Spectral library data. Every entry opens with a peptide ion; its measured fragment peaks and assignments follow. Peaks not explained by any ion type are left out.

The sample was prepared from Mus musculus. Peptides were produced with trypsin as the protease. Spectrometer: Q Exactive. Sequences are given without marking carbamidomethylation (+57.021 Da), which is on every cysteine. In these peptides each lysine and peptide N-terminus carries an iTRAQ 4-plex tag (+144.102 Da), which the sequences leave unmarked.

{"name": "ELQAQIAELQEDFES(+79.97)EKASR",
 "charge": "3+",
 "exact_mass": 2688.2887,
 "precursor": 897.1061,
 "peak_list": {"101.071": [22, "imm(Q)"], "102.055": [11, "imm(E)"], "120.081": [26, "imm(F)"], "145.109": [15, "tag ion"], "175.119": [18, "y1"], "185.129": [10, "IA internal"], "200.103": [26, "QA internal"], "201.087": [19, "AE internal"], "242.150": [19, "LQ internal"], "246.156": [19, "a1"], "274.152": [33, "b1"], "303.196": [14, "y4^2"], "314.172": [18, "IAE internal"], "387.236": [28, "b2"], "402.228": [11, "y6-H3PO4^2"], "487.301": [10, "a3"], "515.295": [52, "b3"], "540.284": [38, "y8-H3PO4^2"], "586.332": [43, "b4"], "605.384": [12, "y4"], "686.396": [10, "a5"], "714.391": [100, "b5"], "803.450": [13, "y6-H3PO4"], "827.473": [25, "b6"], "932.493": [21, "y7-H3PO4"], "1027.550": [16, "b8"], "1079.561": [33, "y8-H3PO4"], "1194.591": [22, "y9-H3PO4"], "1323.634": [21, "y10-H3PO4"], "1451.697": [10, "y11-H3PO4"]}}
Confidence: fairly high, 95%
Close rivals: ELQAQIAELQEDFESEKAS(+79.97)R, very low, 5%

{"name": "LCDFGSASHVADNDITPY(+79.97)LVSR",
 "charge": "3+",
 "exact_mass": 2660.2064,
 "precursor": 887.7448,
 "peak_list": {"110.072": [100, "imm(H)"], "120.081": [7, "imm(F)"], "145.109": [6, "tag ion"], "171.113": [3, "VA internal"], "175.119": [8, "y1"], "197.103": [5, "SH-CO internal"], "225.098": [3, "SH internal"], "258.194": [4, "b1"], "262.151": [8, "y2"], "341.090": [8, "PY(+79.97) internal"], "407.697": [3, "y6^2"], "454.174": [7, "PY(+79.97)L internal"], "533.252": [20, "b3"], "551.250": [6, "b9-H2O^2"], "553.241": [5, "PY(+79.97)LV internal"], "560.255": [8, "b9^2"], "680.321": [7, "b4"], "737.340": [8, "b5"], "796.374": [4, "y6-H2O"], "806.362": [7, "b6-H2O"], "814.387": [18, "y6"], "824.372": [7, "b6"], "877.399": [7, "b7-H2O"], "895.414": [8, "b7"], "915.433": [11, "y7"], "964.433": [17, "b8-H2O"], "982.443": [15, "b8"], "1028.516": [6, "y8"], "1257.580": [3, "y10"], "1372.605": [3, "y11"], "1443.642": [4, "y12"]}}
Confidence: high, 99%

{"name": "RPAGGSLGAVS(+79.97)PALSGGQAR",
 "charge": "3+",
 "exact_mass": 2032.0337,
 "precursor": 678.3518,
 "peak_list": {"141.102": [12, "PA-CO internal"], "158.093": [12, "y1-NH3"], "169.097": [17, "PA internal"], "175.119": [50, "y1"], "335.692": [12, "b6^2"], "392.234": [9, "b7^2"], "420.744": [52, "b8^2"], "456.262": [20, "b9^2"], "488.258": [31, "y5"], "540.308": [25, "b11-H3PO4^2"], "575.289": [100, "y6"], "588.834": [18, "b12-H3PO4^2"], "652.366": [15, "b6-H2O"], "670.374": [16, "b6"], "688.374": [73, "y7"], "759.410": [51, "y8"], "840.482": [40, "b8"], "856.464": [33, "y9"], "883.523": [51, "a9"], "911.519": [42, "b9"], "925.485": [11, "y10-H3PO4"], "1024.551": [13, "y11-H3PO4"], "1079.611": [17, "b11-H3PO4"]}}
Confidence: high, 99%

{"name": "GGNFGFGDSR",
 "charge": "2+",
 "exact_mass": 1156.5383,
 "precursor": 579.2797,
 "peak_list": {"112.087": [12, "imm(R-NH3)"], "120.081": [20, "imm(F)"], "145.108": [11, "tag ion"], "158.093": [18, "y1-NH3"], "174.135": [6, "a1"], "175.119": [47, "y1"], "202.130": [7, "b1"], "245.124": [9, "y2-NH3"], "259.152": [2, "b2"], "262.151": [100, "y2"], "345.201": [6, "a3"], "373.196": [19, "b3"], "492.270": [13, "a4"], "520.263": [9, "b4"], "577.286": [15, "b5"], "638.289": [5, "y6"], "896.400": [4, "b8"], "956.419": [5, "y9"]}}
Confidence: high, 99%

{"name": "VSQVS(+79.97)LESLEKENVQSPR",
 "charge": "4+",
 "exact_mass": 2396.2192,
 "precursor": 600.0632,
 "peak_list": {"102.055": [38, "imm(E)"], "145.109": [26, "tag ion"], "175.119": [23, "y1"], "244.177": [22, "b1"], "255.145": [47, "y2-NH3"], "272.172": [28, "y2"], "359.204": [36, "y3"], "402.246": [20, "EK internal"], "431.275": [17, "a3"], "441.258": [14, "b3-H2O"], "459.268": [100, "b3"], "487.263": [49, "y4"], "551.311": [53, "y8^2"], "558.337": [22, "b4"], "586.331": [23, "y5"], "606.826": [35, "y9-H2O^2"], "615.832": [53, "y9^2"], "627.360": [48, "b5-H3PO4"], "672.372": [34, "y10^2"], "700.375": [24, "y6"], "715.890": [100, "y11^2"], "740.441": [14, "b6-H3PO4"], "771.406": [33, "y12-H2O^2"], "780.410": [28, "y12^2"], "829.417": [26, "y7"]}}
Confidence: high, 99%